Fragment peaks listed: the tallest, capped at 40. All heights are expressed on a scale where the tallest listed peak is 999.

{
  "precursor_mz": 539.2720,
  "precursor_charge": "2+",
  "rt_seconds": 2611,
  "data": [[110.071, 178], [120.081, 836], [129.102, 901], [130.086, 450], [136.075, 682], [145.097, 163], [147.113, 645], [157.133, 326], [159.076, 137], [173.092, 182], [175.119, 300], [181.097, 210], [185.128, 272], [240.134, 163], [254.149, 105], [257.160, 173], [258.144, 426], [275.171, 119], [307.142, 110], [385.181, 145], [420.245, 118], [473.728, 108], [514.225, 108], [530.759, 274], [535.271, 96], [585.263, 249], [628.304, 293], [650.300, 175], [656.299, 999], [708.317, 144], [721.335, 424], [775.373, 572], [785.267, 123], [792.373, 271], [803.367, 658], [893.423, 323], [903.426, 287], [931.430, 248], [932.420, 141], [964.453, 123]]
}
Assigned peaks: y1+ (147.113), y4+ (420.245), y5+ (535.271), y6+ (650.300), y7+ (721.335), y8+ (792.373), y9+ (893.423), y10+ (964.453), b2+ (185.128), b10+ (931.430), y1-H2O+ (129.102), y1-NH3+ (130.086), y10-H2O++ (473.728), a2+ (157.133), parent-NH3++ (530.759)
Assignment: LATAADDSSVK
Assignment confidence: confident, 99%
Modifications: none | Chemical formula: C44H76N12O19 | Calculated mass: 1076.5350 Da | Bonds covered: 8 of 10 | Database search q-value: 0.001 | Source protein: Pre-mRNA-processing factor 19 (Prpf19, Q99KP6) | Position in protein: 407-417 | Measured neutral mass: 1076.529 Da | Termini: one end was not made by the enzyme | Order not fixed by the main ion series: S8-V10

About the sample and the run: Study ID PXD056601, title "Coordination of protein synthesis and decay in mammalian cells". Species: Mus musculus. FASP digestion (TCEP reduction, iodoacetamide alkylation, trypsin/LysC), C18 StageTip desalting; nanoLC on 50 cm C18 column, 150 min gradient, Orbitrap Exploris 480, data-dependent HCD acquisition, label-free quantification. Digestion was done with trypsin. Acquisition details: instrument Orbitrap Exploris 480, fragmentation HCD.